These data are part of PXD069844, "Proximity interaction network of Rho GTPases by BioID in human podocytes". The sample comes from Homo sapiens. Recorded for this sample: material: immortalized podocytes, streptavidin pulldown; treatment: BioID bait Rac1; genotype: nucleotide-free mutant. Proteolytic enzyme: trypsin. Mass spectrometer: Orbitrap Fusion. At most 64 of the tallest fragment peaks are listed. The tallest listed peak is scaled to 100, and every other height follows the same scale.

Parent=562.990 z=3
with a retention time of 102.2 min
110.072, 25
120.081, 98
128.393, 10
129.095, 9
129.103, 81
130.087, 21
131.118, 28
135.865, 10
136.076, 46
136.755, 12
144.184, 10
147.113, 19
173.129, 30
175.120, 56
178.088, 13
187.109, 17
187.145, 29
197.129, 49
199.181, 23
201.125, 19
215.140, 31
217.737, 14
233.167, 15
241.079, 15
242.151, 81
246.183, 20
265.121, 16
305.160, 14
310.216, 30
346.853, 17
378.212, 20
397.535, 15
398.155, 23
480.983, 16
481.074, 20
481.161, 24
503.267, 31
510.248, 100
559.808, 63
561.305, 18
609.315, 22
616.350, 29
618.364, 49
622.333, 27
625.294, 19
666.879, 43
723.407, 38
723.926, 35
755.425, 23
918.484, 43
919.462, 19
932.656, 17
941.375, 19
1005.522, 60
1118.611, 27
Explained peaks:
- b_2+, 242.15
- y_10++, 559.81
- y_9+, 1005.52
- y_1+, 175.12
- y_6+, 618.36
- imm Y, 136.08
- y_12++, 666.88
- y_8+, 918.48
- y_13++, 723.41
- y_9++, 503.27
- y_11++, 616.35
- b_11++, 622.33
- y_10+, 1118.61
- imm H, 110.07
- y_7+, 755.43
- y_7++, 378.21
Possible sequences:
  IQITILSYHSSIGVR [0.99]
Mods: none | Theoretical neutral mass: 1685.9465 Da | Share of listed intensity explained: 40% | Cleavages seen: 10 of 14 | Organism: Homo sapiens | Order not shown by the fragments: I1-Q2, I12-V14